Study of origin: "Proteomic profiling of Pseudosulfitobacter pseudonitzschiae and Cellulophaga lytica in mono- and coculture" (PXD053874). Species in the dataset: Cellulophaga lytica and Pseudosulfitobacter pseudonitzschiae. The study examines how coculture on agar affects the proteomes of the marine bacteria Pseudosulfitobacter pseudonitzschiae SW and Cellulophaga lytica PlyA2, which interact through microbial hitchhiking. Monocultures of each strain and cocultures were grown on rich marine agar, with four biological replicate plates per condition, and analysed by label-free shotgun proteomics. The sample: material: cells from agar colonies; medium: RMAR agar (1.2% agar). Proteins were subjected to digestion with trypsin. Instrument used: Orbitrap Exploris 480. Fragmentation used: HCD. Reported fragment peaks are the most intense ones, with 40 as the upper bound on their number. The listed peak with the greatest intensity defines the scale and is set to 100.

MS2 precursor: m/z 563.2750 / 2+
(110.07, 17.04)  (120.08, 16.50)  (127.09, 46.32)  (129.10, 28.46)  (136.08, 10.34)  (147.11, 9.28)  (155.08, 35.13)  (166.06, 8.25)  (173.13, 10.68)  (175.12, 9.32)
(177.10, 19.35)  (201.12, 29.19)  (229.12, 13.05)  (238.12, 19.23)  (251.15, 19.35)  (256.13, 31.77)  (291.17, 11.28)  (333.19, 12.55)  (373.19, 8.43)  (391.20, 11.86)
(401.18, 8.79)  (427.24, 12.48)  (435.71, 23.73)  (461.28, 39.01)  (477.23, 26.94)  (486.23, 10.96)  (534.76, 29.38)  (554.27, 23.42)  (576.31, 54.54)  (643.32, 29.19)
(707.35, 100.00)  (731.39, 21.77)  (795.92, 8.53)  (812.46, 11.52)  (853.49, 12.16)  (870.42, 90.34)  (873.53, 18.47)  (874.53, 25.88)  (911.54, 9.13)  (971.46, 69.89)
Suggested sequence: GPTYMDKTGR, probability 99%
Mods: none
Formula: C47H76N14O16S
Theoretical neutral mass: 1124.5284 Da
Share of listed intensity explained: 65%
Bonds covered: 8 of 9
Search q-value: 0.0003
From protein: Adenylosuccinate synthetase (purA, F0RH76)
Protein's organism: Cellulophaga lytica
Precursor neutral mass: 1124.535 Da
Explained peaks:
* 175.12 = y1
* 333.19 = y3
* 461.28 = y4
* 576.31 = y5
* 707.35 = y6
* 870.42 = y7
* 435.71 = y7(2+)
* 971.46 = y8
* 486.23 = y8(2+)
* 534.76 = y9(2+)
* 155.08 = b2
* 256.13 = b3
* 477.23 = y8-H2O(2+)
* 238.12 = b3-H2O
* 401.18 = b4-H2O
* 127.09 = a2
* 554.27 = prec-H2O(2+)
* 136.08 = Y immonium